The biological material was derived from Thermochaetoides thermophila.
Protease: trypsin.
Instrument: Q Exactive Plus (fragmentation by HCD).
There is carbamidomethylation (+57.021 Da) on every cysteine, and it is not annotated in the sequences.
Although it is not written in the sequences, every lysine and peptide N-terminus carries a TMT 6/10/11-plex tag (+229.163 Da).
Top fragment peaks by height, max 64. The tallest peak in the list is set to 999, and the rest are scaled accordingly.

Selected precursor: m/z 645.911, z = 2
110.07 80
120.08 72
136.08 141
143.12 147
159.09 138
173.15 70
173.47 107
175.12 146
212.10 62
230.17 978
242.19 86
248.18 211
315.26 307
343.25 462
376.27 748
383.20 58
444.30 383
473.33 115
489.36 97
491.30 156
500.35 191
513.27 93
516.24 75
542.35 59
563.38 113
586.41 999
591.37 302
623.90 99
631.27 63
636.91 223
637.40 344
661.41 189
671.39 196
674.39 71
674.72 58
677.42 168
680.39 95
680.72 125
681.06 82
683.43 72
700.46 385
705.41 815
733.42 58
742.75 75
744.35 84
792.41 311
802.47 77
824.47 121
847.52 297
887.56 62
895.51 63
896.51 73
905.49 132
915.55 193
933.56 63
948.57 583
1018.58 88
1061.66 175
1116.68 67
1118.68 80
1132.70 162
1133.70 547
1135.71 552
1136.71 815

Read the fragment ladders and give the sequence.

Taking the precursor at m/z 645.911 with its charge of 2+, we get a neutral mass of 1289.807 Da.

From the C-terminus, the y series, with water plus one proton (19.018) as its origin:
y1 376.27: +357.25 = K(+229.16)
y2 489.36: +113.09 = L/I
y3 586.41: +97.05 = P
y4 700.46: +114.05 = N
y5 847.52: +147.06 = F
y6 948.57: +101.05 = T
The last y ion falls 342.24 short of MH+, which corresponds to L/I with the terminal +229.16

b ions read from the N-terminal end; the starting point is a proton (1.007):
b1 343.25: +342.24 = L/I with the terminal +229.16
b2 444.30: +101.05 = T
b3 591.37: +147.07 = F
b4 705.41: +114.04 = N
b5 802.47: +97.06 = P
b6 915.55: +113.08 = L/I
Mass difference, last b ion to MH+ minus H2O: 357.25 = K(+229.16)

The matching peptide is LTFNPLK; 1289.811 Da is its calculated mass. The steps do not tell L from I, so the letters chosen there are not shown by the ladders.

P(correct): 99%
Peak labels: y3 = 586.41, whole tag = 230.17, b4 = 705.41, y1 = 376.27, y6 = 948.57, b1 = 343.25, y4 = 700.46, b2 = 444.30, precursor-NH3 2+ = 637.40, a1 = 315.26, b3 = 591.37, y5 = 847.52, precursor-H2O 2+ = 636.91, b6 = 915.55, a4 = 677.42, a3 = 563.38, y2 = 489.36, b5 = 802.47, immonium F = 120.08, y4-NH3 = 683.43, internal NP = 212.10, a6 = 887.56